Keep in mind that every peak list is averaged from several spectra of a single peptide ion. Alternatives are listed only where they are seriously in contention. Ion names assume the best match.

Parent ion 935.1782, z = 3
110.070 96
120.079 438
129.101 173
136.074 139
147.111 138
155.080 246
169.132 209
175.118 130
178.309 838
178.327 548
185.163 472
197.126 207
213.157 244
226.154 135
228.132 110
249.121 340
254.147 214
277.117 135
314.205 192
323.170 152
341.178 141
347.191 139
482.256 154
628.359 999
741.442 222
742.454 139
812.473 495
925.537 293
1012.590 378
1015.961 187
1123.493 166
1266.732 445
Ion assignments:
- 147.111: y(1)
- 347.191: y(3)
- 628.359: y(6)
- 741.442: y(7)
- 812.473: y(8)
- 1012.590: y(10)
- 213.157: b(2)
- 129.101: y(1)-H2O
- 185.163: a(2)
- 254.147: internal PGV
- 341.178: internal PGVS
- 482.256: internal PALAE
- 742.454: y(7) 13C
First choice: VLNN(+0.98)GDLGENKGVNLPGVSIALPALAEK, 0.55 or VLNNGDLGENKGVN(+0.98)LPGVSIALPALAEK, 0.15 or VLN(+0.98)NGDLGENKGVNLPGVSIALPALAEK, 0.10 or VLNNGDLGEN(+0.98)KGVNLPGVSIALPALAEK, 0.10
The fragments leave the site open.
Source protein: Pyruvate kinase I (pykF, P0AD61)

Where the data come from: Organism(s): Escherichia coli. Peptides were fragmented with HCD.